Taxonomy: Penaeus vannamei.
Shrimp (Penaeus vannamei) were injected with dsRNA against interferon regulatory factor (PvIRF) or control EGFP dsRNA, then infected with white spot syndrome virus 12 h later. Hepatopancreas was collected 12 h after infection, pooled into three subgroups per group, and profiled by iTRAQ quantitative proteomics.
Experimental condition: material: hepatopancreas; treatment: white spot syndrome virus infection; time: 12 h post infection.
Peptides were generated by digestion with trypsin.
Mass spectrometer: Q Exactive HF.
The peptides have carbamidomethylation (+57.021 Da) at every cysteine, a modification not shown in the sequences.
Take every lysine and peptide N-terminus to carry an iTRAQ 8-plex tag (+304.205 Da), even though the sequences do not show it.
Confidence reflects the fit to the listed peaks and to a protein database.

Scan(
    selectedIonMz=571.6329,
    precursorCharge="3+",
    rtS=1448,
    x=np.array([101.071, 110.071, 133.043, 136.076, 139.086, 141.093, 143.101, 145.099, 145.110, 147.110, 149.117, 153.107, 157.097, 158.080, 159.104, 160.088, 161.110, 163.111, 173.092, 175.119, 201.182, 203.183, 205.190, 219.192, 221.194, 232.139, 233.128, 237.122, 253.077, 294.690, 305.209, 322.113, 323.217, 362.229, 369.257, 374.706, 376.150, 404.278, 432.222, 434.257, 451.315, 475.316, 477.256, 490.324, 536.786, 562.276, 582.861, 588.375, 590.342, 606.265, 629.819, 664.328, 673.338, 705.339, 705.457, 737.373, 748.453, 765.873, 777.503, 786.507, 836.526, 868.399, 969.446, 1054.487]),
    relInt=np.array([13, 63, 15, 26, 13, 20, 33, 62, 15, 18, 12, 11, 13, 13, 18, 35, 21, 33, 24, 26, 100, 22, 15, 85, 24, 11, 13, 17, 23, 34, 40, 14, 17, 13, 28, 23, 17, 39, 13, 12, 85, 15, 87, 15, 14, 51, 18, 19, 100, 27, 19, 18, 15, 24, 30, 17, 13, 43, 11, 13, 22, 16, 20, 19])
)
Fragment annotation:
mz,ion
451.315,y1
588.375,y2
294.690,y2^2
374.706,y3^2
432.222,y4^2
562.276,y6^2
404.278,b1
475.316,b2
590.342,b3
376.150,int DPY
110.071,imm. H
133.043,imm. C(cam)
136.076,imm. Y
305.209,whole tag
Potential peptides:
- VADPYDCHK, 0.99
PTMs: only the fixed ones | Elemental formula: C61[13C]14H117N19[15N]2O22S | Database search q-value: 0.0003 | Protein: Peritrophin-44-like protein (C7M84_008579, A0A3R7MCS0) | Protein positions: 172-180 | Organism: Penaeus vannamei | Measured neutral mass: 1711.877 Da | Order not shown by the fragments: P4-Y5